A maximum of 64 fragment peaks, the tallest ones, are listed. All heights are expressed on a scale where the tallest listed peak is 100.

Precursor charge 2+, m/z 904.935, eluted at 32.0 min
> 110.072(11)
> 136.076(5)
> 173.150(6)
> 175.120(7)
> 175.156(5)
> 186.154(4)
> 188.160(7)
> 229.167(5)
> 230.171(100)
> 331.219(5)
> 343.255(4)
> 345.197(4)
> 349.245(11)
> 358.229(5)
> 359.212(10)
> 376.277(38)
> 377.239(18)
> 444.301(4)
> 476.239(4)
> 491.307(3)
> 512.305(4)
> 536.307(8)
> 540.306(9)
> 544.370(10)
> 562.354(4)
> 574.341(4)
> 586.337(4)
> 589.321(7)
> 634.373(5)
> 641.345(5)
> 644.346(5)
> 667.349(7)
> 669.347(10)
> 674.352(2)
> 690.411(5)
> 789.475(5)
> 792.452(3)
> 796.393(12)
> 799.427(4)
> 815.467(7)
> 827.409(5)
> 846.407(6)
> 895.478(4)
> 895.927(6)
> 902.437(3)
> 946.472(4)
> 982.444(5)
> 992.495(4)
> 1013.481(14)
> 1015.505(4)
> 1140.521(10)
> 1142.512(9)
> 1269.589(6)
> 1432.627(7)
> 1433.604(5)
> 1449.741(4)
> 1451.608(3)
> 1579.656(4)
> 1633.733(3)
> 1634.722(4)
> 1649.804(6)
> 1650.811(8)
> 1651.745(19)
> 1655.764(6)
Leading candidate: [+229.1629]-FYEGTADEMC[+57.0215]K[+229.1629]
Reliability: 99%
Alternative assignments: nothing close
Elemental formula: C73[13C]8H123N15[15N]2O25S2
Matched intensity: 57%
Bonds covered: 8 of 10
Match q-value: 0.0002
Organism: Homo sapiens
Fragment ions: {"376.277": "y1 +K[+229.1629]", "536.307": "y2 +C[+57.0215]", "667.349": "y3 +M", "796.393": "y4 +E", "982.444": "y6 +AD", "1140.521": "y8 +GT", "1269.589": "y9 +E", "1432.627": "y10 +Y", "377.239": "b1 +[+229.1629]-F", "540.306": "b2 +Y", "669.347": "b3 +E", "827.409": "b5 +GT", "1013.481": "b7 +AD", "1142.512": "b8 +E", "1433.604": "b10 +MC[+57.0215]", "349.245": "a1", "512.305": "a2", "641.345": "a3", "799.427": "a5", "895.927": "prec-H2O++", "136.076": "Imm-Y", "230.171": "whole tag"}

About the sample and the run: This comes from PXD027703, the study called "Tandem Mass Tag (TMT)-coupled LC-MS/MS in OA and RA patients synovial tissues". Derived from Homo sapiens. Conditions of this sample: run type: fraction series; material: synovial tissue; mixed groups: rheumatoid arthritis pools and osteoarthritis pools; extract: high pH reversed-phase peptide fraction. Proteins were cut into peptides with trypsin. Instrument: Q Exactive (fragmentation by HCD).